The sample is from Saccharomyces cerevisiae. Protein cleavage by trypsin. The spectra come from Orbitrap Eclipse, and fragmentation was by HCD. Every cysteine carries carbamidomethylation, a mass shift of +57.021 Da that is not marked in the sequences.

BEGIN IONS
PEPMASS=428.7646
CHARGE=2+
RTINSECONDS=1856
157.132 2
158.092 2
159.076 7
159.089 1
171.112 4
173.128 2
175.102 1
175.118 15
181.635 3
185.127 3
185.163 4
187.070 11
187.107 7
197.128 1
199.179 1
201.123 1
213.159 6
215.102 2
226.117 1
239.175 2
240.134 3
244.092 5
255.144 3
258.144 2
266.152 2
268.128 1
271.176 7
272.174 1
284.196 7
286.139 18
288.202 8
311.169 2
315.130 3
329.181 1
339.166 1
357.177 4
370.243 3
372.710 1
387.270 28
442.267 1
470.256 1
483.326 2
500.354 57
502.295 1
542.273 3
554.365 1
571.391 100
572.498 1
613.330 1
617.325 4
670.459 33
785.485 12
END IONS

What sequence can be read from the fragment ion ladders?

At charge 2+, a precursor m/z of 428.7646 gives a neutral mass of 855.515 Da.

y ions, from the C-terminus, starting at water plus a proton (19.018):
y1 175.118: +156.100 = R
y2 288.202: +113.084 = L/I
y3 387.270: +99.068 = V
y4 500.354: +113.084 = L/I
y5 571.391: +71.037 = A
y6 670.459: +99.068 = V
y7 785.485: +115.026 = D
MH+ minus the last y ion: 71.04 = A

b series, reading in from the N-terminus, initial value a proton (1.007):
b? 187.070: +186.063 = a gap that could be W, or A + D, or E + G
b? 286.139: +99.069 = V
b? 357.177: +71.038 = A
b? 470.256: +113.079 = L/I
Whole peptide (MH+, less water) minus the last b ion: 368.26 = a gap, not read here

The peptide comes out as ADVALVIR, calculated mass 855.518 Da. These steps cannot tell L from I.

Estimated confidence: near certain
Peak assignments: 175.118 (y1 +R), 288.202 (y2 +I), 387.270 (y3 +V), 500.354 (y4 +L), 571.391 (y5 +A), 670.459 (y6 +V), 785.485 (y7 +D), 187.070 (b2 +AD), 286.139 (b3 +V), 357.177 (b4 +A), 470.256 (b5 +L), 158.092 (y1-NH3), 271.176 (y2-NH3), 370.243 (y3-NH3), 483.326 (y4-NH3), 554.365 (y5-NH3), 268.128 (b3-H2O), 339.166 (b4-H2O), 159.076 (a2), 258.144 (a3), 329.181 (a4), 442.267 (a5), 157.132 (int AL-CO), 171.112 (int VA), 185.127 (int AL), 185.163 (int LV-CO), 187.107 (int DV-CO), 213.159 (int LV), 215.102 (int DV), 284.196 (int VAL)